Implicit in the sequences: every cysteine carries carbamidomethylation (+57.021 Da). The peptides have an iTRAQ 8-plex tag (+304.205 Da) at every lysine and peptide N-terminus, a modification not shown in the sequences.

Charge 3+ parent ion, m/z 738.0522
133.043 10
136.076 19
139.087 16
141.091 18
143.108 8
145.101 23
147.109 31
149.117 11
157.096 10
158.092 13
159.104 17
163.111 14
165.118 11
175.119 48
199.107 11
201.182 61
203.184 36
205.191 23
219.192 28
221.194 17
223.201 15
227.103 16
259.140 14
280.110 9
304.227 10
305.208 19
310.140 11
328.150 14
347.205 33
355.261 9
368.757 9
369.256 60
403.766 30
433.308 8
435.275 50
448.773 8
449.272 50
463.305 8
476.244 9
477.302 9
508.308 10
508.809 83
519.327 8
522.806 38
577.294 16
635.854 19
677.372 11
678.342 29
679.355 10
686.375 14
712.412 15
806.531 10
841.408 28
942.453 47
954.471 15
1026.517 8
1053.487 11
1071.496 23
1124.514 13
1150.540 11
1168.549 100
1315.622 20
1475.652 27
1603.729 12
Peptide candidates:
#1 KCFPETYTTEATR (confidence 0.99)
Modifications: only the fixed ones | Mass error: -4.9 ppm | Matched intensity: 50% | Backbone bonds with an ion: 11 of 12 | Precursor neutral mass: 2211.135 Da | Residues the ladder does not order: A11-T12
Peaks accounted for:
C(cam) immonium 133.043
Y immonium 136.076
y1-NH3 158.092
y1 175.119
int(PE-CO) 199.107
int(PE) 227.103
y2-NH3 259.140
int(PET-H2O) 310.140
int(PET) 328.150
y3 347.205
b1++ 369.256
b2++ 449.272
y4 476.244
b3++ 522.806
y5 577.294
b5++ 635.854
b6-H2O++ 677.372
y6 678.342
b6++ 686.375
y7 841.408
y8 942.453
y9-H2O 1053.487
y9 1071.496
y10-H2O 1150.540
y10 1168.549
y11 1315.622
y12 1475.652

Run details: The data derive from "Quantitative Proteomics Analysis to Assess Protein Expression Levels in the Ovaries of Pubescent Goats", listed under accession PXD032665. This one is from Capra hircus. Conditions of this sample: strain: Anhui white goat; material: ovary; itraq mix: prepubertal and pubertal ovaries. Peptides were produced with trypsin as the protease. The mass spectrometer was Q Exactive HF.